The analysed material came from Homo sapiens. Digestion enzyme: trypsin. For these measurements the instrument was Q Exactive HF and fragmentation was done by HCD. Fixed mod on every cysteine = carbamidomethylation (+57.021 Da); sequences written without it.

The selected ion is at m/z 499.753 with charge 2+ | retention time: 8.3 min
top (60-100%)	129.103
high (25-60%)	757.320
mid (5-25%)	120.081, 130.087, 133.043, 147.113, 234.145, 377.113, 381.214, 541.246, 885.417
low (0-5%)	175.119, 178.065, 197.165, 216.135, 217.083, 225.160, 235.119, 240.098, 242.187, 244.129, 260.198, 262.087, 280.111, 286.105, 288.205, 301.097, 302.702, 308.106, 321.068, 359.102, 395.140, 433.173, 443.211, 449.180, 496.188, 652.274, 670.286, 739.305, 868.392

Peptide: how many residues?
Residues: 8.

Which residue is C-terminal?
Lysine, K.

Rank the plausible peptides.
LKSECFSK, probability 0.99

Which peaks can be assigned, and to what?
129.103 y1-H2O; 757.320 y6; 147.113 y1; 381.214 y3; 541.246 y4; 234.145 y2; 377.113 int SEC; 130.087 y1-NH3; 133.043 imm C(cam); 885.417 y7; 120.081 imm F; 242.187 b2; 739.305 y6-H2O; 280.111 int CF-CO; 216.135 y2-H2O; 670.286 y5; 217.083 int SE; 443.211 y7^2+; 308.106 int CF; 395.140 int CFS; 652.274 y5-H2O; 225.160 b2-NH3; 359.102 int SEC-H2O; 868.392 y7-NH3

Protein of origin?
Attractin (ATRN, O75882), residues 689 to 696.